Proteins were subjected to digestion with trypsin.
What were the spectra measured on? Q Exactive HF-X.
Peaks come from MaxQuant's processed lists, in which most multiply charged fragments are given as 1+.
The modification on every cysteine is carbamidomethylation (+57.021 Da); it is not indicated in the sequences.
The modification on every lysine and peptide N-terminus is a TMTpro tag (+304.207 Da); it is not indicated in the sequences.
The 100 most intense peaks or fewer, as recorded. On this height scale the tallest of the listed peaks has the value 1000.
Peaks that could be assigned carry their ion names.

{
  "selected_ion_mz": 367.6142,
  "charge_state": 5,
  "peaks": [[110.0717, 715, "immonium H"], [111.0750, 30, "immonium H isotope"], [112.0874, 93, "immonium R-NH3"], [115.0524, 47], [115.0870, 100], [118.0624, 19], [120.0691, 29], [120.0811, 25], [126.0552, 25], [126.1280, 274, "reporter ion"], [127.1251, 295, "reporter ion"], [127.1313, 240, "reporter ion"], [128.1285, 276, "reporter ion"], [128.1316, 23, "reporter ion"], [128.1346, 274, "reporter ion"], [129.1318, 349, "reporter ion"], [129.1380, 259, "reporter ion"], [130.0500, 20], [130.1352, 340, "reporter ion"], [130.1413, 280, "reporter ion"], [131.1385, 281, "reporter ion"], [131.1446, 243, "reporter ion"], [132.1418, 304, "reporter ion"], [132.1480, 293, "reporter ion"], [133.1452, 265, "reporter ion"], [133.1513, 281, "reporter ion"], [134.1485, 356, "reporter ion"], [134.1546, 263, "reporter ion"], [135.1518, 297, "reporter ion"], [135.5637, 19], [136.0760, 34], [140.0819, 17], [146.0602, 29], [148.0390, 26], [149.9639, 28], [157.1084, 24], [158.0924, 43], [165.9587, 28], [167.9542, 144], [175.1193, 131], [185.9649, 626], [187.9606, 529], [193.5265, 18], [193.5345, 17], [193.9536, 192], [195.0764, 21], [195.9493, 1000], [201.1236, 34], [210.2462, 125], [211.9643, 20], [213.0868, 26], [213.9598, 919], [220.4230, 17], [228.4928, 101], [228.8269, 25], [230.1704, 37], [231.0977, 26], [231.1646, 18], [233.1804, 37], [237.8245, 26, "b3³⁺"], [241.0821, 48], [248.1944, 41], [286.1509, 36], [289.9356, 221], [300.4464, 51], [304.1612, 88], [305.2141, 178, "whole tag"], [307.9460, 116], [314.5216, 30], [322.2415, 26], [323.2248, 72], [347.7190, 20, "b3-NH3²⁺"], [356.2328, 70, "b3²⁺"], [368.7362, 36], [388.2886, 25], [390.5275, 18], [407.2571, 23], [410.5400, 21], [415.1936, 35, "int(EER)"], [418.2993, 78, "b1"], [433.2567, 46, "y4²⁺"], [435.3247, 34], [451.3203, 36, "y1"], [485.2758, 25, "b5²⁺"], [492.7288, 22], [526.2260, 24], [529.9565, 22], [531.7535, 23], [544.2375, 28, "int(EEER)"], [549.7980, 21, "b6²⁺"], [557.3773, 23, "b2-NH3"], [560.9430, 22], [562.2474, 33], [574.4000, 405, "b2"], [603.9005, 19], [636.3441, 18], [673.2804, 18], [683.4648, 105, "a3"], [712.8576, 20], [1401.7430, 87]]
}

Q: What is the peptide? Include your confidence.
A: LRHEEEERK (confidence 95%)

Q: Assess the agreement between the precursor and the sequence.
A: Calculated m/z: 367.6144; error: -0.4 ppm.